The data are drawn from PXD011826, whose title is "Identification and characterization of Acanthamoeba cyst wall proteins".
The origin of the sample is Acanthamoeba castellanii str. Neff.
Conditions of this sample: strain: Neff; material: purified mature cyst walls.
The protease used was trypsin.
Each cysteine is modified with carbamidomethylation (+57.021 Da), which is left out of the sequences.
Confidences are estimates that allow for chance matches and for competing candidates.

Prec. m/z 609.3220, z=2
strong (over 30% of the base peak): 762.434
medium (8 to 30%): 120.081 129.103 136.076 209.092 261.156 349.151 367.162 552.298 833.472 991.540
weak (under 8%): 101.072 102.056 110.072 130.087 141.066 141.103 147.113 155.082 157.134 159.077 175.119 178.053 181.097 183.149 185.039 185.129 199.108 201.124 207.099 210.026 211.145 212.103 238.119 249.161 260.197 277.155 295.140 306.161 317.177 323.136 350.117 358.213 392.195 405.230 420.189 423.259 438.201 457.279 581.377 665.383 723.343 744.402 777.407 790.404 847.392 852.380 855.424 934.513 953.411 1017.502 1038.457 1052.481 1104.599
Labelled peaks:
102.056	a1
120.081	immonium F
141.066	int(GT-H2O)
155.082	int(PG)
159.077	int(GT)
175.119	y1
183.149	int(PL-CO)
199.108	a2
209.092	b2-H2O
211.145	int(PL)
306.161	y2
358.213	int(PLF)
367.162	b4-H2O
405.230	y3
438.201	b5-H2O
457.279	int(PLFV)
552.298	y4
665.383	y5
762.434	y6
833.472	y7
934.513	y8
991.540	y9
Likeliest peptide: EPGTAPLFVMR (confidence 0.99)
Modified residues: none; Theoretical neutral mass: 1216.6274 Da; Precursor mass error: +1.7 ppm; Matched intensity: 56%; Backbone bonds with an ion: 9 of 10; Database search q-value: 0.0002; Protein's organism: Acanthamoeba castellanii; Precursor neutral mass: 1216.629 Da